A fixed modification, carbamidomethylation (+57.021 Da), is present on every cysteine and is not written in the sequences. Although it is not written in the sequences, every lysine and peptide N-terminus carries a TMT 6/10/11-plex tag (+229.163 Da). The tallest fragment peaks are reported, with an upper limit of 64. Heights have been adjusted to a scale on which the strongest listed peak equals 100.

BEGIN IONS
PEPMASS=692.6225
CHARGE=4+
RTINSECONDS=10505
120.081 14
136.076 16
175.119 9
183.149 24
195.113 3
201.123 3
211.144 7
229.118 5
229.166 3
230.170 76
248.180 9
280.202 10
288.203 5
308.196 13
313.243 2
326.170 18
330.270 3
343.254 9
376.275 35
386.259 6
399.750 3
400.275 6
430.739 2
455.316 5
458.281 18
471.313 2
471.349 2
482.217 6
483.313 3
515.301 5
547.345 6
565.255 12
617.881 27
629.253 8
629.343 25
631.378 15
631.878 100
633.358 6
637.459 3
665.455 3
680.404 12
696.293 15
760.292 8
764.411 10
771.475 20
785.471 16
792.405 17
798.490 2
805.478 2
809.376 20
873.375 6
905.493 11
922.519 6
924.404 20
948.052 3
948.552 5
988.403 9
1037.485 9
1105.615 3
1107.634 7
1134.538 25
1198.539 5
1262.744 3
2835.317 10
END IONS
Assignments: y1 +R 175.119 | y3 +CF 482.217 | y4 +M(+15.99) 629.253 | y5 +M 760.292 | y6 +L 873.375 | y7 +D 988.403 | y9 +PL 1198.539 | b1 +L 343.254 | b2 +D 458.281 | b3 +G 515.301 | b4 +N 629.343 | b5 +Y 792.405 | b6 +L 905.493 | b7 +K 1262.744 | b7^2 631.878 | b8^2 +P 680.404 | b10^2 +PI 785.471 | b13^2 +PLD 948.052 | y4-64 565.255 | y5-64 696.293 | y6-64 809.376 | y7-64 924.404 | y8-64 1037.485 | y9-64 1134.538 | a5 764.411 | internal PPI 308.196 | internal PLD 326.170 | internal PPIPLD 633.358 | internal LKPP 665.455 | Imm-F 120.081 | Imm-Y 136.076 | cleaved tag 230.170 | b13^2 isotope 948.552
First choice: LDGNYLKPPIPLDLMM(+15.99)CFR (fairly confident, 95%)
Elemental formula: C120[13C]8H205N27[15N]2O32S3
Theoretical neutral mass: 2766.4677 Da
Mass error: -2.4 ppm
Explained intensity: 69%
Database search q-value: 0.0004
Protein: Prolargin (PRELP, P51888)
Location: 357-375
Species: Homo sapiens
Order not shown by the fragments: P9-I10, P11-L12, C17-F18

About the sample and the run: Source species: Homo sapiens. Sample details: material: lung tissue; clinical group: never-smoker lung adenocarcinoma without EGFR or ALK alteration; extract: tryptic peptides, high-pH reversed-phase fraction, global proteome; fraction: 24. The proteins underwent trypsin digestion. Instrument: Q Exactive; fragmentation: HCD.